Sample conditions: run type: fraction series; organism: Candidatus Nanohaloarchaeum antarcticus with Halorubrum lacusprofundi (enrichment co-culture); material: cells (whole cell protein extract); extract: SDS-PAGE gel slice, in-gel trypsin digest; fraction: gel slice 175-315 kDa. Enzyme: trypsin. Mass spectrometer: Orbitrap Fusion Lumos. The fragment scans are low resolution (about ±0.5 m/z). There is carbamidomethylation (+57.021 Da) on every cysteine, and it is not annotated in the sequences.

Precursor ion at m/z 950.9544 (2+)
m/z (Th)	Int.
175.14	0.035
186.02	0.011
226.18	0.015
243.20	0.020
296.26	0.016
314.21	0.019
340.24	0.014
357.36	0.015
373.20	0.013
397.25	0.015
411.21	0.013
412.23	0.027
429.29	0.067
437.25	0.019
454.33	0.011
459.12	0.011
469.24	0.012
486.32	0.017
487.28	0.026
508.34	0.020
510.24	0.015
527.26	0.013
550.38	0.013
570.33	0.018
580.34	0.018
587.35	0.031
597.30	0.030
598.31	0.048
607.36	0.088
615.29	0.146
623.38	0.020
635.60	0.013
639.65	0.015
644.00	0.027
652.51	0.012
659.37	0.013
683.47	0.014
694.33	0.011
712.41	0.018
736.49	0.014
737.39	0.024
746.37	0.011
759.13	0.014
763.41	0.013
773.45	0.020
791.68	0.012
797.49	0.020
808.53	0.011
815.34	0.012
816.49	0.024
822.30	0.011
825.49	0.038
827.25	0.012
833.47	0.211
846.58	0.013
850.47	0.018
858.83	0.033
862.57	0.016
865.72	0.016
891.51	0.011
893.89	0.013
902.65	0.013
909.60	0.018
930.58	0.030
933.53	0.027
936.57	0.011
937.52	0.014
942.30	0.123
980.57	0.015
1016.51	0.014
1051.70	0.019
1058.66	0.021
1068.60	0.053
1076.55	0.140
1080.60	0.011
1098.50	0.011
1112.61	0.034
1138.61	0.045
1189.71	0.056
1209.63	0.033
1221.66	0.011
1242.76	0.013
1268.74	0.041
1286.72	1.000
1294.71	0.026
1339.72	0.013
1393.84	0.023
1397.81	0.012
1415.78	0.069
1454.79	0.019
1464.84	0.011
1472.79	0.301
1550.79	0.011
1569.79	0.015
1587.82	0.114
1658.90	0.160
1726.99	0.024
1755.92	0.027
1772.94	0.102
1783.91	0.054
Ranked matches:
* KNADGEPIENPEGLFDR | very high, 99%
Formula: C81H125N23O30
Monoisotopic mass: 1899.8963 Da
Matched intensity: 72%
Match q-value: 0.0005
Observed mass: 1899.894 Da
Residues the ladder does not order: E9-N10, P11-E12, G13-D16
Ions assigned:
175.14: y1
412.23: b4-NH3
429.29: b4
587.35: a6
597.30: b6-H2O
598.31: b6-NH3
607.36: y5
615.29: b6
644.00: y11^2
816.49: y7-NH3
825.49: b8
833.47: y7
930.58: y8-NH3
942.30: p-H2O^2
1058.66: y9-H2O
1068.60: b10
1076.55: y9
1189.71: y10
1268.74: y11-H2O
1286.72: y11
1294.71: b12
1415.78: y12
1472.79: y13
1587.82: y14
1658.90: y15
1726.99: b16
1755.92: y16-NH3
1772.94: y16